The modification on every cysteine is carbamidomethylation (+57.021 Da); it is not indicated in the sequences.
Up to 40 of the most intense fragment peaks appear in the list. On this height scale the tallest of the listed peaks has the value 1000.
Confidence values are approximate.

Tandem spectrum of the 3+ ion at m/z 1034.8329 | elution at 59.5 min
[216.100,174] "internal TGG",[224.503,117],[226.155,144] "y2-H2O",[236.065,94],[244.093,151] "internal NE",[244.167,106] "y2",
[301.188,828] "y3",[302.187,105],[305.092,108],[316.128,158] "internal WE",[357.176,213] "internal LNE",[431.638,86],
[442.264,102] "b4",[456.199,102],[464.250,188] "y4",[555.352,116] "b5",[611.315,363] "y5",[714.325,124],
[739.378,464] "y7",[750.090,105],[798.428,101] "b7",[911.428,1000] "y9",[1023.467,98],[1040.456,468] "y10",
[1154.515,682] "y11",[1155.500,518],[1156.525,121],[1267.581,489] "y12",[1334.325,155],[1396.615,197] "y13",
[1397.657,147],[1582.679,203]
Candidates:
1. LKEALNEFTASTGGTWELNEGDGAFYGPK	good
Mods: none; Molecular formula: C139H204N34O47; Calculated mass: 3101.4618 Da; Error: +4.9 ppm; Cleavages seen: 13 of 28; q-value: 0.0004; Source protein: threonine--tRNA ligase (SMACR_03505, A0A8S8ZFC1); Protein positions: 518-546; Species: Sordaria macrospora; Neutral mass: 3101.477 Da

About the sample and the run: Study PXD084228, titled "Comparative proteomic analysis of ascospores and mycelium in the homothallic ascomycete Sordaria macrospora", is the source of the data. The sample under study is from Sordaria macrospora. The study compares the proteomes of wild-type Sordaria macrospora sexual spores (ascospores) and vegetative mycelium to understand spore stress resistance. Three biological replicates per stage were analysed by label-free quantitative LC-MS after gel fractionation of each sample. Experimental condition: genotype: wild type; medium: SWG medium. Protein digestion was performed with trypsin. Tandem mass spectra were obtained on Q Exactive HF by means of HCD fragmentation.